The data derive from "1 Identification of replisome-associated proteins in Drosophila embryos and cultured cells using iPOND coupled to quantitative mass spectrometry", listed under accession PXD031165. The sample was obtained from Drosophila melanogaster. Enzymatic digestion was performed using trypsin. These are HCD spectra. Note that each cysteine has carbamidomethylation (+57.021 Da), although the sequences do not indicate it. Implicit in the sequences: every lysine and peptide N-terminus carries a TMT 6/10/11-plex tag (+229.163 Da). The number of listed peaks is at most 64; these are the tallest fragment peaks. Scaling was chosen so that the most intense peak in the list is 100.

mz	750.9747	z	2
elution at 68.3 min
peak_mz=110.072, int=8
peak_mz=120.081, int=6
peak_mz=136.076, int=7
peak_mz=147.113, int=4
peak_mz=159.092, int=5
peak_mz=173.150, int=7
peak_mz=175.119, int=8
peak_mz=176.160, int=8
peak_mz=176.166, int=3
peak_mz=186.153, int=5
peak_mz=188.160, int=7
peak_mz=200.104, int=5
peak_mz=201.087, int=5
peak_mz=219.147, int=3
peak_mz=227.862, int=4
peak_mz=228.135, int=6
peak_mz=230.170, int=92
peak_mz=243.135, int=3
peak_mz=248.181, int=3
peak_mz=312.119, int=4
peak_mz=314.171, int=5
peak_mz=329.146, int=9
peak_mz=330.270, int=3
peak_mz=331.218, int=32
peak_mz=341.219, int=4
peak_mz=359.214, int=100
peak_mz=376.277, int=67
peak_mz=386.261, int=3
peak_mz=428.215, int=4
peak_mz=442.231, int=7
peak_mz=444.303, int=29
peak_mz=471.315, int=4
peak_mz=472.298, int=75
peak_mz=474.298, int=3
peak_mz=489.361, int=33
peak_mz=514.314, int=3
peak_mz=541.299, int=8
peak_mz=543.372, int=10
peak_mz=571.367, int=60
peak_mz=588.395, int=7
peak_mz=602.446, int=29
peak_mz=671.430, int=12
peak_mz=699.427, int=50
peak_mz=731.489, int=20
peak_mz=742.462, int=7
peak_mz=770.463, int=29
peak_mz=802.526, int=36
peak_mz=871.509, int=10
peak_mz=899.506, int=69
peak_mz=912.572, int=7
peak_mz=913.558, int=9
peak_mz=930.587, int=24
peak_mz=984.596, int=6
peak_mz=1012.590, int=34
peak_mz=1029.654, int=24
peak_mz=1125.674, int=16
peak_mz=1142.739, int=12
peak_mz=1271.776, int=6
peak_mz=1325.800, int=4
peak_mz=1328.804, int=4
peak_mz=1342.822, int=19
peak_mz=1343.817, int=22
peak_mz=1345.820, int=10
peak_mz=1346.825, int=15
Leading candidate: EIVQAELIK - near certain
Modified residues: only the fixed ones
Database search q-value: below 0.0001
From protein: Large ribosomal subunit protein mL46 (mRpL46, Q9W086)
Species: Drosophila melanogaster
Residues the ladder does not order: none
Fragment annotation:
peak_mz=110.072, int=8, label=unassigned
peak_mz=120.081, int=6, label=unassigned
peak_mz=136.076, int=7, label=unassigned
peak_mz=147.113, int=4, label=unassigned
peak_mz=159.092, int=5, label=unassigned
peak_mz=173.150, int=7, label=unassigned
peak_mz=175.119, int=8, label=unassigned
peak_mz=176.160, int=8, label=unassigned
peak_mz=176.166, int=3, label=unassigned
peak_mz=186.153, int=5, label=unassigned
peak_mz=188.160, int=7, label=unassigned
peak_mz=200.104, int=5, label=int QA
peak_mz=201.087, int=5, label=int AE
peak_mz=219.147, int=3, label=unassigned
peak_mz=227.862, int=4, label=unassigned
peak_mz=228.135, int=6, label=int VQ
peak_mz=230.170, int=92, label=intact tag
peak_mz=243.135, int=3, label=int EL
peak_mz=248.181, int=3, label=unassigned
peak_mz=312.119, int=4, label=unassigned
peak_mz=314.171, int=5, label=int AEL
peak_mz=329.146, int=9, label=int QAE
peak_mz=330.270, int=3, label=unassigned
peak_mz=331.218, int=32, label=a(1)
peak_mz=341.219, int=4, label=int IVQ
peak_mz=359.214, int=100, label=b(1)
peak_mz=376.277, int=67, label=y(1)
peak_mz=386.261, int=3, label=unassigned
peak_mz=428.215, int=4, label=int VQAE
peak_mz=442.231, int=7, label=int QAEL
peak_mz=444.303, int=29, label=a(2)
peak_mz=471.315, int=4, label=unassigned
peak_mz=472.298, int=75, label=b(2)
peak_mz=474.298, int=3, label=unassigned
peak_mz=489.361, int=33, label=y(2)
peak_mz=514.314, int=3, label=unassigned
peak_mz=541.299, int=8, label=unassigned
peak_mz=543.372, int=10, label=a(3)
peak_mz=571.367, int=60, label=b(3)
peak_mz=588.395, int=7, label=unassigned
peak_mz=602.446, int=29, label=y(3)
peak_mz=671.430, int=12, label=a(4)
peak_mz=699.427, int=50, label=b(4)
peak_mz=731.489, int=20, label=y(4)
peak_mz=742.462, int=7, label=precursor-NH3²⁺
peak_mz=770.463, int=29, label=b(5)
peak_mz=802.526, int=36, label=y(5)
peak_mz=871.509, int=10, label=a(6)
peak_mz=899.506, int=69, label=b(6)
peak_mz=912.572, int=7, label=y(6)-H2O
peak_mz=913.558, int=9, label=y(6)-NH3
peak_mz=930.587, int=24, label=y(6)
peak_mz=984.596, int=6, label=a(7)
peak_mz=1012.590, int=34, label=b(7)
peak_mz=1029.654, int=24, label=y(7)
peak_mz=1125.674, int=16, label=b(8)
peak_mz=1142.739, int=12, label=y(8)
peak_mz=1271.776, int=6, label=unassigned
peak_mz=1325.800, int=4, label=unassigned
peak_mz=1328.804, int=4, label=unassigned
peak_mz=1342.822, int=19, label=unassigned
peak_mz=1343.817, int=22, label=unassigned
peak_mz=1345.820, int=10, label=unassigned
peak_mz=1346.825, int=15, label=unassigned